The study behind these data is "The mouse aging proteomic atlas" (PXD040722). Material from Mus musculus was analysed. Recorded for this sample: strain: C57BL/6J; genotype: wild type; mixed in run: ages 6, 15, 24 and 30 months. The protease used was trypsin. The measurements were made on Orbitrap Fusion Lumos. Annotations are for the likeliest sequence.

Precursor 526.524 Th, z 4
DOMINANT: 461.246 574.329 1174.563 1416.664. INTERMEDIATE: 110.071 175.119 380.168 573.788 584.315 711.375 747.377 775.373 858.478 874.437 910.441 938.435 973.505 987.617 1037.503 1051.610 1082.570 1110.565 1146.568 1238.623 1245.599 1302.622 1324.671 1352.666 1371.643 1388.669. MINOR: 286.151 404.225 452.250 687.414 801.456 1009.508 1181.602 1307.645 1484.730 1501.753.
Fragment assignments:
461.25: y4+
574.33: y5+
1416.66: b10+
1174.56: b7+
110.07: Imm-H
1037.50: b6+
1352.67: b10-CH4SO+
938.44: b5+
1302.62: b9+
775.37: b4+
1388.67: a10+
175.12: y1+
1146.57: a7+
1110.57: b7-CH4SO+
910.44: a5+
973.51: b6-CH4SO+
747.38: a4+
1245.60: b8+
874.44: b5-CH4SO+
858.48: y8+
711.38: b4-CH4SO+
1238.62: b9-CH4SO+
380.17: internal HAGN
687.41: y6+
286.15: y2-NH3+
801.46: y7+
404.23: y3+
1009.51: a6+
452.25: b1+
1181.60: b8-CH4SO+
Best candidate: (+304.21)-M(+15.99)EGHYVHAGNILGTQR
Est. probability: 0.99
Close rivals: -
Mods: a TMTpro tag on the N-terminus and oxidation on M1
Calculated monoisotopic mass: 2102.0652 Da
Matched intensity: 88%
Cleavages seen: 12 of 15
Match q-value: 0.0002
Source protein: Large ribosomal subunit protein bL27m (Mrpl27, Q99N92)
Protein positions: 56-71
Species: Mus musculus